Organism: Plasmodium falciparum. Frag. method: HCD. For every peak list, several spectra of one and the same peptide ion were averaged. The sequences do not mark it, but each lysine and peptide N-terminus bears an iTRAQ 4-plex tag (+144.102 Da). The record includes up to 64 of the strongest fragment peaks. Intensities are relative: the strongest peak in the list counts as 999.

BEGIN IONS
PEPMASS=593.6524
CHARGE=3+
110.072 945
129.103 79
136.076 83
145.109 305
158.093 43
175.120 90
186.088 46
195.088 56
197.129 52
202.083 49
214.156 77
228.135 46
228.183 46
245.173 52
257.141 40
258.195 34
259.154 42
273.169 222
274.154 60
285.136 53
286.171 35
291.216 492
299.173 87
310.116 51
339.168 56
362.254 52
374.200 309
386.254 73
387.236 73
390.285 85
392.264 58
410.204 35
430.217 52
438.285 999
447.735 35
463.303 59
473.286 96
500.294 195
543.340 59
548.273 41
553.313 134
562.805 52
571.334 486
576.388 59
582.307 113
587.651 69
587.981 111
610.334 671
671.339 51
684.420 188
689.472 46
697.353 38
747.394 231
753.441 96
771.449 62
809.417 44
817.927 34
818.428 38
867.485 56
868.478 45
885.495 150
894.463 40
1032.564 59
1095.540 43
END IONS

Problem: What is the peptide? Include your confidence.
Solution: QINALSNFHGDFK
Conf.: 0.99

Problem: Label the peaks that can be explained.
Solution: 110.072 (imm. H); 145.109 (cleaved tag); 158.093 (int. NA-CO); 186.088 (int. NA); 195.088 (int. HG); 202.083 (int. SN); 228.135 (int. IN); 245.173 (a1+); 257.141 (int. FH-CO); 273.169 (b1+); 285.136 (int. FH); 291.216 (y1+); 299.173 (int. INA); 310.116 (int. HGD); 374.200 (y5++); 386.254 (b2+); 438.285 (y2+); 447.735 (y6++); 500.294 (b3+); 543.340 (a4+); 548.273 (y8++); 553.313 (y3+); 571.334 (b4+); 587.651 (precursor-H2O+++); 587.981 (precursor-NH3+++); 610.334 (y4+); 671.339 (b11++); 684.420 (b5+); 697.353 (y11++); 747.394 (y5+); 753.441 (b6-H2O+); 771.449 (b6+); 867.485 (b7-H2O+); 868.478 (b7-H2O+ isotope); 885.495 (b7+); 894.463 (y6+); 1032.564 (b8+); 1095.540 (y8+)

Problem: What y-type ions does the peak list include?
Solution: y1, y2, y3, y4, y5, y6, y8 and y11.